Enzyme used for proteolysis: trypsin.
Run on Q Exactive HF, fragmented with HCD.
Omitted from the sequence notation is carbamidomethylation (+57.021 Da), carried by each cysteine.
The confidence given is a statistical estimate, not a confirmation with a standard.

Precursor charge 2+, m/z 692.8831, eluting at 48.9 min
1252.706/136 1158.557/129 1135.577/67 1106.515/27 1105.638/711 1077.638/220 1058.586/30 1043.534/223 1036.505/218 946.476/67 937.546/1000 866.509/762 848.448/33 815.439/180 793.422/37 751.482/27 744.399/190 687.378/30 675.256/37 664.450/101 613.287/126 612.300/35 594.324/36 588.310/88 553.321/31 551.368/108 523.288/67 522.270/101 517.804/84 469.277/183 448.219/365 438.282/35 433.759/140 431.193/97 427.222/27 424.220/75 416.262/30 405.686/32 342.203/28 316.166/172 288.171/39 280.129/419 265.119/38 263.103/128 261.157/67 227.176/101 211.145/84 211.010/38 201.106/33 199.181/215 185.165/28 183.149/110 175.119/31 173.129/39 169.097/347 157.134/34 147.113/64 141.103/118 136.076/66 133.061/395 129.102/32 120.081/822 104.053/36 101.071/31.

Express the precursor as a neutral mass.
From (m/z − 1.00728) × 2 we get 1383.752 Da.

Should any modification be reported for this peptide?
No, there is none to report.

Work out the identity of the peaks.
[(120.081, "imm. F"), (133.061, "y(1)"), (141.103, "internal PA-CO"), (169.097, "internal PA"), (199.181, "internal LI-CO"), (227.176, "internal LI"), (263.103, "y(2)-NH3"), (280.129, "y(2)"), (316.166, "internal PAF"), (431.193, "y(4)-NH3"), (433.759, "b(8)²⁺"), (438.282, "b(4)"), (448.219, "y(4)"), (469.277, "b(9)²⁺"), (517.804, "b(10)²⁺"), (551.368, "b(5)"), (553.321, "b(11)²⁺"), (664.450, "b(6)"), (751.482, "b(7)"), (866.509, "b(8)"), (937.546, "b(9)"), (1043.534, "y(10)-NH3"), (1077.638, "a(11)"), (1105.638, "b(11)"), (1252.706, "b(12)")]

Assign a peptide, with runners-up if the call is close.
RPALILSDAPAFN
Assignment confidence: 0.99

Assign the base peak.
The peak at m/z 937.546 belongs to b(9), i.e. the first 9 residues (RPALILSDA), charge 1+.

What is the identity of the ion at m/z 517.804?
The peak at m/z 517.804 comes from b(10)²⁺, that is, the first 10 residues (RPALILSDAP), charge 2+.